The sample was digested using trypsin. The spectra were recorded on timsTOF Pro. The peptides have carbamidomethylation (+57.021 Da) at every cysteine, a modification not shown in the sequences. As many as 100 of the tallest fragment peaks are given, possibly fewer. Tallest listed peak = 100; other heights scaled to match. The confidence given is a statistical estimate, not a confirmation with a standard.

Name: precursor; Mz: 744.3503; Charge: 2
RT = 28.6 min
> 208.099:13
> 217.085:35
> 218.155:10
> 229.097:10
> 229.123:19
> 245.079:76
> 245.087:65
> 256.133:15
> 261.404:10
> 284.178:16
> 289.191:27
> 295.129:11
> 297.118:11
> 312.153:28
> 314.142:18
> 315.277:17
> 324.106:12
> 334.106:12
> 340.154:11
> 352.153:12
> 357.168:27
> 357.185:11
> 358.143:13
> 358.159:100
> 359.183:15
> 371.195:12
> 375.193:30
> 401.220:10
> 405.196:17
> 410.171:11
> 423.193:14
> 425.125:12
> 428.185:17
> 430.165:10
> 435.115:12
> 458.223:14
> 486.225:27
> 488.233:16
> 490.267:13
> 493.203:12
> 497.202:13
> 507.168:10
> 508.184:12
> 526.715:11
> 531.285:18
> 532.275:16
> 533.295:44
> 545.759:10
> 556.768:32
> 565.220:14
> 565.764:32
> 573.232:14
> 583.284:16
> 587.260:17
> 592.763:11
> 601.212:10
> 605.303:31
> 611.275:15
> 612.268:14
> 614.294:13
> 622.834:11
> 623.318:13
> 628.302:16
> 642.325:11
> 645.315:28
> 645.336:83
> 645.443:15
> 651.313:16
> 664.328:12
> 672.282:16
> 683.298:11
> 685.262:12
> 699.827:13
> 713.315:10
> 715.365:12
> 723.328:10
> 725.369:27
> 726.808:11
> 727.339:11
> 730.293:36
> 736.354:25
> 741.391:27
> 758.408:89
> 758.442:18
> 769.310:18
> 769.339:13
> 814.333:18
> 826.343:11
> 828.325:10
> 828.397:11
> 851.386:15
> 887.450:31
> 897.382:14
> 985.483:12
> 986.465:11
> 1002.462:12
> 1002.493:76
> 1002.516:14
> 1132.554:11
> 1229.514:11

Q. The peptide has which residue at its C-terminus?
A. K = lysine.

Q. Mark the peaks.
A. a2 217.085; y2 218.155; b2 245.079; y3 289.191; b3-H2O 340.154; b3 358.159; y7-NH3 2+ 371.195; b4 486.225; y5 531.285; y10-H2O 2+ 556.768; y6-NH3 628.302; y6 645.336; b6 730.293; y7-NH3 741.391; y7 758.408; b7-NH3 826.343; y8 887.450; y9-NH3 985.483; y9 1002.493

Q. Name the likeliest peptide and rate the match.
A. DELQDEINNQAAK
Confidence in the match: 99%
Runners-up: none

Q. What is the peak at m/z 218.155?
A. The signal at m/z 218.155 corresponds to y2, namely the last 2 residues (AK), charge 1+.

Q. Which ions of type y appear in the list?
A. y2, y3, y5, y6, y7, y8 and y9.

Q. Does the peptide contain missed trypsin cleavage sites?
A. Missed cleavages: none.

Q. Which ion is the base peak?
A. The peak at m/z 358.159 is b3: the first 3 residues (DEL), charge 1+.